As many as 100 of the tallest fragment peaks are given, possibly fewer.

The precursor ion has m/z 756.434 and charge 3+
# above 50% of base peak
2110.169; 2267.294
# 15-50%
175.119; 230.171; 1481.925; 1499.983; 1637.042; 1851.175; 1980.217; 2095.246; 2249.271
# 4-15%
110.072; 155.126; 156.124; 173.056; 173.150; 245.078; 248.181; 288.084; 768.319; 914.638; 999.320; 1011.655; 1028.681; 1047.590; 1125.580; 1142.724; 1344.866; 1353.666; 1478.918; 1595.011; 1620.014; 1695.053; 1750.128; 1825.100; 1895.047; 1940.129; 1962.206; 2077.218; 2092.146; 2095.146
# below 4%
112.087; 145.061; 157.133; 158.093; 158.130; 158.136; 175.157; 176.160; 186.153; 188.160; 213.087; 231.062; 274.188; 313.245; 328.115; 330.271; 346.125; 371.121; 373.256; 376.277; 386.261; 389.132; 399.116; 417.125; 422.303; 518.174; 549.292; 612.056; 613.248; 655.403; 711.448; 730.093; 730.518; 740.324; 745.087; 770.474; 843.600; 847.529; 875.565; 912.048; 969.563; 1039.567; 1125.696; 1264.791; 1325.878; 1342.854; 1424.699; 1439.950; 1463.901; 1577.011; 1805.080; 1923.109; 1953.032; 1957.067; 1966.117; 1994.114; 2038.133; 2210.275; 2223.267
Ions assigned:
175.119: y1
274.188: y2
373.256: y3
730.518: y4
843.600: y5
422.303: y5²⁺
914.638: y6
1028.681: y7
1142.724: y8
1499.983: y9
1637.042: y10
1750.128: y11
875.565: y11²⁺
1851.175: y12
1980.217: y13
2095.246: y14
2210.275: y15
173.056: b2
288.084: b3
417.125: b4
518.174: b5
768.319: b7
1125.580: b8
1353.666: b10
1424.699: b11
1895.047: b13
1994.114: b14
158.093: y1-NH3
1011.655: y7-NH3
1125.696: y8-NH3
1620.014: y10-NH3
1962.206: y13-H2O
2077.218: y14-H2O
399.116: b4-H2O
613.248: b6-H2O
145.061: a2
389.132: a4
740.324: a7
1966.117: a14
2267.294: precursor
231.062: internal-DD
245.078: internal-DE
328.115: internal-DET-H2O
346.125: internal-DET
110.072: imm. H
112.087: imm. R-NH3
230.171: whole tag
Ranked matches:
* GDDETLHK(tmt)NNALK(tmt)VVR (confidence 0.99)
Calculated monoisotopic mass: 2266.2799 Da
Share of listed intensity explained: 63%
Bonds covered: 15 of 15
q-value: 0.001
Residues whose order the peaks leave open: none

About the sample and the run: Sample species: Homo sapiens. Recorded for this sample: strain: iPSC line with NKX2-1 GFP and SFTPC tdTomato reporters; material: iPSC-derived alveolar epithelial type 2 cells; genotype: doxycycline-inducible KRAS G12D in AAVS1; extract: whole proteome; tmt mix: doxycycline vs vehicle. The protein sample was treated with trypsin for digestion. MS/MS acquired on Q Exactive HF-X. These are deconvoluted peaks, so an ion of higher charge, the precursor included, can appear at its 1+ m/z.